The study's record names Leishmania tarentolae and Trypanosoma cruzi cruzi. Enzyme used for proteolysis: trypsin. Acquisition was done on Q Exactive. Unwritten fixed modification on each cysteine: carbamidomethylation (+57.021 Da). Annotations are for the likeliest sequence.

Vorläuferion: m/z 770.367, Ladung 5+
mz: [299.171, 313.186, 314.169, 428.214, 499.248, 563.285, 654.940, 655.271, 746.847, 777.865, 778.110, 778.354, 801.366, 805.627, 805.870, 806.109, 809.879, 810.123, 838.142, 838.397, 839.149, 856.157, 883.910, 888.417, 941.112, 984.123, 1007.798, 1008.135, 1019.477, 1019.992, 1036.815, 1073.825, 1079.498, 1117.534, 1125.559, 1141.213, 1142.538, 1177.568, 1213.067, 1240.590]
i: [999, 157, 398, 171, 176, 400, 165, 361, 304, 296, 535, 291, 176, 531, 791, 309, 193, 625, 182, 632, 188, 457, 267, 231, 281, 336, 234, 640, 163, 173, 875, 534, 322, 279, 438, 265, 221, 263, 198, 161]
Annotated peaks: y10 (1125.559), y10^2 (563.285), y11 +D (1240.590), y13^2 +HD (746.847), y19^2 (1019.477), y24^2 (1213.067), y28^3 (941.112), y29^3 +E (984.123), y30^3 +A (1007.798), y31^3 +S (1036.815), y32^3 +Q (1079.498), b3 +NAI (299.171), b4 +E (428.214), b5 +A (499.248), y16-NH3^2 (888.417), int(ALQ) (313.186), int(AIE) (314.169), y30^3 iso1 (1008.135)
Peptide matches: {"NAIEALQSAEATSHAASSATSGTAKHDDPAATDEKHTR": "90%"}
Chemical formula: C156H251N51O63 | Intensity explained: 46% | Cleavages seen: 13 of 37 | Taxon: Trypanosoma cruzi | Residues whose order the peaks leave open: N1-I3, A11-H14, A15-A19, T20-K25, H26-D27, P29-R38